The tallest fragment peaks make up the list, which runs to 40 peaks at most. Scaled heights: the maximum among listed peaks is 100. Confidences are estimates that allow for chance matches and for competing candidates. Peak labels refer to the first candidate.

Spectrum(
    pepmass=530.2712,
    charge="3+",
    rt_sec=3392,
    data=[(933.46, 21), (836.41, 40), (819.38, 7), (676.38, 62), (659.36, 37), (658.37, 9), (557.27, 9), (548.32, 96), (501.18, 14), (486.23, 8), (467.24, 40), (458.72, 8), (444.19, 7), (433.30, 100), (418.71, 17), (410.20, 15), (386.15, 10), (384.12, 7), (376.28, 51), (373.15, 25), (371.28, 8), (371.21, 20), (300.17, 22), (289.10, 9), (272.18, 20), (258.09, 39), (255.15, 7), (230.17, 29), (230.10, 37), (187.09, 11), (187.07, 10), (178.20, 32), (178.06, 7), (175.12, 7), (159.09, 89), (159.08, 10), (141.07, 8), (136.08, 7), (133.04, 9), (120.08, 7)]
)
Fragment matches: 433.30 (y2), 548.32 (y3), 159.09 (imm W), 676.38 (y4), 376.28 (y1), 467.24 (y6++), 836.41 (y5), 258.09 (int(PC[+57.0215])), 230.10 (int(PC[+57.0215]-CO)), 659.36 (y4-NH3), 230.17 (tag ion), 373.15 (b3), 300.17 (int(WL)), 933.46 (y6), 272.18 (int(WL-CO)), 371.21 (int(WLA)), 418.71 (y5++), 410.20 (y5-NH3++), 501.18 (int(PC[+57.0215]QD)), 187.07 (b2), 159.08 (a2), 386.15 (int(PC[+57.0215]Q)), 557.27 (b5), 289.10 (int(C[+57.0215]Q)), 133.04 (imm C(cam)), 658.37 (y4-H2O), 458.72 (y6-NH3++), 486.23 (b4), 819.38 (y5-NH3)
First choice: GEWLAVPC[+57.0215]QDGK[+229.1629]
Conf.: near certain
Elemental formula: C67[13C]4H110N17[15N]O21S | Calculated mass: 1587.7918 Da | Bond coverage: 10 of 11 | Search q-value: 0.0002

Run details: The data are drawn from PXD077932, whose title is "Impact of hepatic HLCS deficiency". The sample was obtained from Mus musculus. Sample conditions: run type: fraction series; material: liver; genotype: Hlcs floxed; time: 24 h fasted; tmt mix: eGFP-injected control and iCre-injected Hlcs liver knockout; fraction: 18. Proteolysis was carried out with trypsin. Measured on Orbitrap Fusion Lumos (HCD).